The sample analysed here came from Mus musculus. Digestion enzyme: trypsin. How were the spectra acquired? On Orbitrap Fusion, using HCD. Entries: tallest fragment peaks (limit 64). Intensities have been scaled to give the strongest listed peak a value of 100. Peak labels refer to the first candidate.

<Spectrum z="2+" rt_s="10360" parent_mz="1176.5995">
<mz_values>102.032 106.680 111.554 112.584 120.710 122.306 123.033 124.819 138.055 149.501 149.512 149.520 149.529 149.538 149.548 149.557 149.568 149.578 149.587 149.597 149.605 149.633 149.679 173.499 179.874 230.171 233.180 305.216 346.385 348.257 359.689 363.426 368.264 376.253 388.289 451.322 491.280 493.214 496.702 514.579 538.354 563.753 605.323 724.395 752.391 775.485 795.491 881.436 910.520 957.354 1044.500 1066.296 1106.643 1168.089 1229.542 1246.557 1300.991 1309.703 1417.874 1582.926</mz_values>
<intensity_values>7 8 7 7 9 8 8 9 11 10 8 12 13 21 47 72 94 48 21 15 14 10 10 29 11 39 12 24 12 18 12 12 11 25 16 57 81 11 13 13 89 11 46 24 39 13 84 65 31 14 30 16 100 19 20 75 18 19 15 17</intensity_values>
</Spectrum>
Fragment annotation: y1 451.322; y2 538.354; y5 795.491; y6 910.520; y8 1106.643; b1 376.253; b2 491.280; b3 605.323; b4 752.391; b5 881.436; b6 1044.500; b8 1246.557; b8-NH3 1229.542; a1 348.257; a4 724.395; p-NH3²⁺ 1168.089; cleaved tag 305.216
Sequences that fit:
1. [+304.2071]-ADNFEYSDPVDGSISK[+304.2071] (very strong)
Modifications: a TMTpro tag on the N-terminus and a TMTpro tag on K16
Calculated mass: 2351.1778 Da
Mass error: +2.8 ppm
Explained intensity: 51%
Backbone bonds with an ion: 11 of 15
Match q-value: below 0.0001
Stretches of unproven order: S7-D8, P9-V10, G12-I14